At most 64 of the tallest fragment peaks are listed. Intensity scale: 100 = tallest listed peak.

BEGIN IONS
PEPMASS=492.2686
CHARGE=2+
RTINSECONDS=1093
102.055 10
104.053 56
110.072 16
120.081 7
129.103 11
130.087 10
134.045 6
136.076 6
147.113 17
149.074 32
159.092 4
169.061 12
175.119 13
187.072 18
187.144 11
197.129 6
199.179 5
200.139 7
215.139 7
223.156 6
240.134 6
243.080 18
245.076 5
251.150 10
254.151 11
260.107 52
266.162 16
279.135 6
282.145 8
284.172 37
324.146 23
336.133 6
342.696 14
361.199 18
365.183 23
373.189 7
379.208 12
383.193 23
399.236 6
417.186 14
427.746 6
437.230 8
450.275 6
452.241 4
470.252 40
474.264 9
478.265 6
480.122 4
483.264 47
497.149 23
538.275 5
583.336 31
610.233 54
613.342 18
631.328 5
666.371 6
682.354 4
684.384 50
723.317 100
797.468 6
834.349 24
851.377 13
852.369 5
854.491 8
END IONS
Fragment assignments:
y1+: 147.113
y2+: 284.172
y3+: 470.252
y4+: 583.336
y5+: 684.384
y5++: 342.696
y6+: 797.468
y6++: 399.236
y7+: 854.491
y7++: 427.746
b2+: 187.072
y1-H2O+: 129.103
y1-NH3+: 130.087
y2-H2O+: 266.162
y3-H2O+: 452.241
y5-H2O+: 666.371
b2-H2O+: 169.061
b3-H2O+: 282.145
b4-H2O+: 383.193
b6-H2O+: 682.354
a1+: 102.055
precursor-H2O++: 483.264
int(LWH): 437.230
int(TLWH): 538.275
immonium H: 110.072
immonium W: 159.092
Proposed peptides:
  EGLTLWHK - 99%
PTMs: none | Molecular formula: C46H70N12O12 | Monoisotopic mass: 982.5236 Da | Intensity explained: 40% | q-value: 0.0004 | From protein: A-kinase anchor protein 3 (AKAP3, O75969) | Organism: Homo sapiens | Precursor neutral mass: 982.523 Da | Order taken from the database: none

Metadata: Organism(s): Homo sapiens. Conditions of this sample: material: sperm; extract: acid-extracted protamines, gel bands of protamine 1 and 2. Enzyme: trypsin. Source instrument: Orbitrap Fusion Lumos.